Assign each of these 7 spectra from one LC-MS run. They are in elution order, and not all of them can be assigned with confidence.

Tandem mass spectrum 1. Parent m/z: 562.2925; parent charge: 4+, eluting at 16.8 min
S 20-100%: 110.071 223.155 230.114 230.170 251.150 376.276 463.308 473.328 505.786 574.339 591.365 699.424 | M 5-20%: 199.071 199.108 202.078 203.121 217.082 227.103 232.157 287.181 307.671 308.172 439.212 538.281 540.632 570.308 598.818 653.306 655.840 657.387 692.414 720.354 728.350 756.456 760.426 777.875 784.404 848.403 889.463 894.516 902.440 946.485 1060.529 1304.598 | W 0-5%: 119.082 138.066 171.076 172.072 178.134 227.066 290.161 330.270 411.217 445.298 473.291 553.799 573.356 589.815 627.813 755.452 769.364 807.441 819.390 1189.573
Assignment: HLGMVDK[+229.1629]EGNEDTQSK[+229.1629]
Certainty: high, 99%
Mass error: -0.2 ppm
Fragment annotation:
* 110.07 = H immonium
* 172.07 = internal GN
* 199.07 = internal DT-H2O
* 217.08 = internal DT
* 223.16 = a2
* 230.11 = internal TQ
* 230.17 = tag ion
* 232.16 = y2++
* 251.15 = b2
* 287.18 = y3-H2O++
* 290.16 = b3-H2O
* 308.17 = b3
* 376.28 = y1
* 411.22 = a4
* 439.21 = b4
* 445.30 = y2-H2O
* 463.31 = y2
* 473.29 = internal DK[+229.1629]
* 505.79 = b7++
* 538.28 = b5
* 570.31 = b8++
* 573.36 = y3-H2O
* 574.34 = y3-NH3
* 589.82 = b9-H2O++
* 591.37 = y3
* 598.82 = b9++
* 653.31 = b6
* 655.84 = b10++
* 692.41 = y4
* 720.35 = b11++
* 769.36 = b12-NH3++
* 777.88 = b12++
* 807.44 = y5
* 819.39 = b13-H2O++

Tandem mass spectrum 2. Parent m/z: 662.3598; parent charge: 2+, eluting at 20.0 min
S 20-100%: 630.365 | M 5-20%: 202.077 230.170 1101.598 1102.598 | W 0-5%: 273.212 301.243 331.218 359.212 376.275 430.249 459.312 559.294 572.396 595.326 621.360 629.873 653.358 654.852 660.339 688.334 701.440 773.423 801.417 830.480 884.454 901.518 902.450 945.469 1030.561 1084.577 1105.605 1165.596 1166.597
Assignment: [+229.1629]-EAEELM[+15.9949]K[+229.1629]
Certainty: fairly high, 85%
Mass error: -8.1 ppm
Fragment annotation:
* 230.17 = tag ion
* 331.22 = a1
* 359.21 = b1
* 376.28 = y1
* 430.25 = b2
* 459.31 = y2-CH4SO
* 559.29 = b3
* 572.40 = y3-CH4SO
* 630.37 = parent-CH4SO++
* 653.36 = parent-H2O++
* 660.34 = a4
* 688.33 = b4
* 701.44 = y4-CH4SO
* 773.42 = a5
* 801.42 = b5
* 830.48 = y5-CH4SO
* 884.45 = b6-CH4SO
* 901.52 = y6-CH4SO

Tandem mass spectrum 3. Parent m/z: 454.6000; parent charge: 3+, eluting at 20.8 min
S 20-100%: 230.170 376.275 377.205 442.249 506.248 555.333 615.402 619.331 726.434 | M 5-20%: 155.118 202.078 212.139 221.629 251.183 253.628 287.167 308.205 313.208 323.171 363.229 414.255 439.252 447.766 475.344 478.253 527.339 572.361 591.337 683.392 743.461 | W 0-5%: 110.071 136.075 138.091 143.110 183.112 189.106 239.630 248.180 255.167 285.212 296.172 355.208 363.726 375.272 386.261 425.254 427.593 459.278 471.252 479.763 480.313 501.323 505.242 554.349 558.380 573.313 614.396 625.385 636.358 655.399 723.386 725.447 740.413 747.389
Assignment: [+229.1629]-M[+15.9949]ELQGT[-18.0106]VK[+229.1629]
Certainty: fairly high, 90%
Mass error: -0.6 ppm
Fragment annotation:
* 155.12 = internal T[-18.0106]V-CO
* 183.11 = internal T[-18.0106]V
* 230.17 = tag ion
* 308.21 = y4++
* 363.23 = y5-H2O++
* 376.28 = y1
* 377.21 = b1
* 442.25 = b2-CH4SO
* 475.34 = y2
* 478.25 = a2
* 506.25 = b2
* 555.33 = b3-CH4SO
* 558.38 = y3
* 591.34 = a3
* 615.40 = y4
* 619.33 = b3
* 683.39 = b4-CH4SO
* 725.45 = y5-H2O
* 726.43 = y5-NH3
* 740.41 = b5-CH4SO
* 743.46 = y5
* 747.39 = b4

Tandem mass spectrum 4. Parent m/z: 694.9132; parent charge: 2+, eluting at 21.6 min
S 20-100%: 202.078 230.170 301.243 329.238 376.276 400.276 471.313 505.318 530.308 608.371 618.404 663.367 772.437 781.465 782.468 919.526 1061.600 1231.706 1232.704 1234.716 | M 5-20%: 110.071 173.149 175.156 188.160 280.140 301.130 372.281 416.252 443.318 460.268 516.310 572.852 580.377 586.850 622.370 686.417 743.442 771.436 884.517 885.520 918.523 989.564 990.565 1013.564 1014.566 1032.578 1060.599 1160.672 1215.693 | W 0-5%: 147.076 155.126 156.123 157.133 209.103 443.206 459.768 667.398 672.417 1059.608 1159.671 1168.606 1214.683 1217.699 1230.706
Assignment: [+229.1629]-VAAHYIEK[+229.1629]
Certainty: fairly high, 90%
Mass error: -8.0 ppm
Fragment annotation:
* 110.07 = H immonium
* 209.10 = internal AH
* 230.17 = tag ion
* 280.14 = internal AAH
* 301.13 = internal HY
* 301.24 = a1
* 329.24 = b1
* 372.28 = a2
* 376.28 = y1
* 400.28 = b2
* 443.21 = internal AAHY
* 443.32 = a3
* 459.77 = y5++
* 471.31 = b3
* 505.32 = y2
* 580.38 = a4
* 608.37 = b4
* 618.40 = y3
* 743.44 = a5
* 771.44 = b5
* 781.47 = y4
* 884.52 = b6
* 918.52 = y5
* 989.56 = y6
* 1013.56 = b7
* 1060.60 = y7

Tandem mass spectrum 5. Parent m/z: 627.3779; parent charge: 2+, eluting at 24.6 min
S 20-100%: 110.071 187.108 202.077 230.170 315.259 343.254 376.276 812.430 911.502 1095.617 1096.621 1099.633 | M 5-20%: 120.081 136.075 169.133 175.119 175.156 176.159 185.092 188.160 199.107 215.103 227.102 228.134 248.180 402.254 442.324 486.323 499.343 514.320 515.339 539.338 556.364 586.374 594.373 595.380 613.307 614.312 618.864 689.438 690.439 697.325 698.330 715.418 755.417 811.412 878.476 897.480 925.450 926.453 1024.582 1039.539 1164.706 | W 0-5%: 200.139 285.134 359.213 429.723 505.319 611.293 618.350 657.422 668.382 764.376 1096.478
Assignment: [+229.1629]-IVGSEYK[+229.1629]
Certainty: high, 99%
Mass error: -1.6 ppm
Specificity: one end was not made by the enzyme
Fragment annotation:
* 136.08 = Y immonium
* 230.17 = tag ion
* 315.26 = a1
* 343.25 = b1
* 376.28 = y1
* 442.32 = b2
* 499.34 = b3
* 539.34 = y2
* 586.37 = b4
* 618.86 = parent-NH3++
* 668.38 = y3
* 715.42 = b5
* 755.42 = y4
* 812.43 = y5
* 878.48 = b6
* 911.50 = y6

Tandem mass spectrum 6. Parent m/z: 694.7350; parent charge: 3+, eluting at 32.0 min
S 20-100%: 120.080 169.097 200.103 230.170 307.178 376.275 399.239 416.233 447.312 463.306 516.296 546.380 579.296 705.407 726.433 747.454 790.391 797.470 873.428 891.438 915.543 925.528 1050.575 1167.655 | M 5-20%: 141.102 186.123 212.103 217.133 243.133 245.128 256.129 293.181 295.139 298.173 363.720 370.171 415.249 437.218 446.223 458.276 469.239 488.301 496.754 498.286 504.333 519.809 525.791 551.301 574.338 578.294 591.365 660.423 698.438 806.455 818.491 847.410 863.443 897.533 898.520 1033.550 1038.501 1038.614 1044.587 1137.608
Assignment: no peptide assigned

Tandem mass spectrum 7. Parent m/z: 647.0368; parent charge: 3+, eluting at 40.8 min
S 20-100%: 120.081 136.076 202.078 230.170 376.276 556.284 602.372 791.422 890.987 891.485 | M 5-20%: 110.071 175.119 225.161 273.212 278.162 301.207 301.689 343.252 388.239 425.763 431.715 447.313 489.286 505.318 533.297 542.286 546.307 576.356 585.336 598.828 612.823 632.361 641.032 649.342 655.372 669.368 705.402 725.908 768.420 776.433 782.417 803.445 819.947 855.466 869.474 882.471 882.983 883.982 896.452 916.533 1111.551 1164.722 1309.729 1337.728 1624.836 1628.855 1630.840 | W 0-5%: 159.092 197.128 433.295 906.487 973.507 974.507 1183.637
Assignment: [+229.1629]-ASTGPIGFELLPEK[+229.1629] with a sodium ion in place of a proton (+21.982 Da); the site is not settled
Certainty: fairly high, 90%
Fragment annotation:
* 120.08 = F immonium
* 230.17 = tag ion
* 273.21 = a1
* 301.21 = b1
* 301.69 = y3++
* 376.28 = y1
* 388.24 = b2
* 489.29 = b3
* 505.32 = y2
* 546.31 = b4
* 602.37 = y3
* 641.03 = parent-H2O+++
* 725.91 = y11++
* 776.43 = y12++
* 819.95 = y13++
* 1111.55 = b9
* 1309.73 = a11
* 1337.73 = b11

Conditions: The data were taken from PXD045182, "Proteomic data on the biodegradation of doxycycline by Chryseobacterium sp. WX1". The sample material stems from Chryseobacterium sp. P567. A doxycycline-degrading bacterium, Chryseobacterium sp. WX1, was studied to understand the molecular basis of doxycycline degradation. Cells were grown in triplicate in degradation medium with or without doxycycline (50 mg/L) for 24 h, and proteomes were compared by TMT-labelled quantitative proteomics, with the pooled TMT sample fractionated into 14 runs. Experimental condition: strain: WX1; material: cells; time: 24 h; medium: doxycycline degradation medium. Proteins were subjected to digestion with trypsin. Acquisition: HCD on Orbitrap Exploris 480.